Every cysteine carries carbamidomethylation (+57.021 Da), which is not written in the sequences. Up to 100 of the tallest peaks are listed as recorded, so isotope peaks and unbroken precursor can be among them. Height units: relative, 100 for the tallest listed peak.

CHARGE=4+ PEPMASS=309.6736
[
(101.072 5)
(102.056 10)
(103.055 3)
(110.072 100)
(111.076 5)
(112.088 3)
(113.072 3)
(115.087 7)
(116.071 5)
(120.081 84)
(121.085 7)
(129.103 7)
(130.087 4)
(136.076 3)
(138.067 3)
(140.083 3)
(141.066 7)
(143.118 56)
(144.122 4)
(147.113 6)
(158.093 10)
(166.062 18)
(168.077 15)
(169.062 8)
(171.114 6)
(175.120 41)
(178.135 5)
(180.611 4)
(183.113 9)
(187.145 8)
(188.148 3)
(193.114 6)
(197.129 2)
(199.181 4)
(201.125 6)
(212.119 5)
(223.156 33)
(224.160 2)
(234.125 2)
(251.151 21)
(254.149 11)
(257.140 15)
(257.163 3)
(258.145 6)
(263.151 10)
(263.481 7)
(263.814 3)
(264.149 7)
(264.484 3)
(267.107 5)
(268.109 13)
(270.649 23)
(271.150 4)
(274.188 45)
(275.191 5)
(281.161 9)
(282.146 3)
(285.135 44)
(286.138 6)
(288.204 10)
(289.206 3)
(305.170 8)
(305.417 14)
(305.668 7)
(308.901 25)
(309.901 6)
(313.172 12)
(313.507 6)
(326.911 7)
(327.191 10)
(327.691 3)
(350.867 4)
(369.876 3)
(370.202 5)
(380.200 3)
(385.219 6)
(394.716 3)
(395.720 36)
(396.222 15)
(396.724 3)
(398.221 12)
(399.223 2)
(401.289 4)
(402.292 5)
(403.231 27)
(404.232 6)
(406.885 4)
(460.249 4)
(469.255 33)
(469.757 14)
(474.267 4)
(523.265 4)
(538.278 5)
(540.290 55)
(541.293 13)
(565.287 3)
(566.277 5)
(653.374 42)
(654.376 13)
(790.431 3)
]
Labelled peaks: 175.12 y1+ +R | 274.19 y2+ +V | 403.23 y3+ +E | 540.29 y4+ +H | 270.65 y4++ | 653.37 y5+ +I | 327.19 y5++ | 790.43 y6+ +H | 395.72 y6++ | 264.15 y6+++ | 469.26 y7++ +F | 313.17 y7+++ | 350.87 y8+++ +I | 369.88 y9+++ +G | 257.16 y2-NH3+ | 385.22 y3-H2O+ | 193.11 y3-H2O++ | 523.27 y4-NH3+ | 460.25 y7-H2O++ | 168.08 b2-H2O+ | 169.06 b2-NH3+ | 281.16 b3-H2O+ | 282.15 b3-NH3+ | 565.29 b5-H2O+ | 566.28 b5-NH3+ | 101.07 a1+ | 158.09 a2+ | 305.17 parent-H2O++++ | 305.42 parent-NH3++++ | 143.12 internal GI-CO | 171.11 internal GI | 223.16 internal HI-CO | 251.15 internal HI | 257.14 internal FH-CO | 267.11 internal HE | 285.14 internal FH | 398.22 internal IFH | 102.06 E immonium | 110.07 H immonium | 112.09 R-NH3 immonium | 120.08 F immonium | 111.08 H immonium 13C | 121.09 F immonium 13C | 144.12 internal GI-CO 13C | 224.16 internal HI-CO 13C | 258.15 internal FH-CO 13C | 264.48 y6+++ 13C | 271.15 y4++ 13C | 275.19 y2+ 13C | 286.14 internal FH 13C | 305.67 parent-NH3++++ 13C | 313.51 y7+++ 13C | 327.69 y5++ 13C | 396.22 y6++ 13C | 396.72 y6++ 13C2 | 399.22 internal IFH 13C | 404.23 y3+ 13C | 469.76 y7++ 13C | 541.29 y4+ 13C | 654.38 y5+ 13C
Top hit: QGIFHIHEVR
Confidence in the match: 0.99
Modifications: none; Molecular formula: C56H86N18O14; Backbone bonds with an ion: 9 of 9; From protein: Acyl-coenzyme A thioesterase 9, mitochondrial (ACOT9, Q9Y305); Taxon: Homo sapiens; Observed mass: 1234.665 Da; Residues the ladder does not order: none

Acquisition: Derived from Homo sapiens. Conditions of this sample: material: cell line; strain: IGROV1. Enzyme: trypsin. Peptides were fragmented with HCD.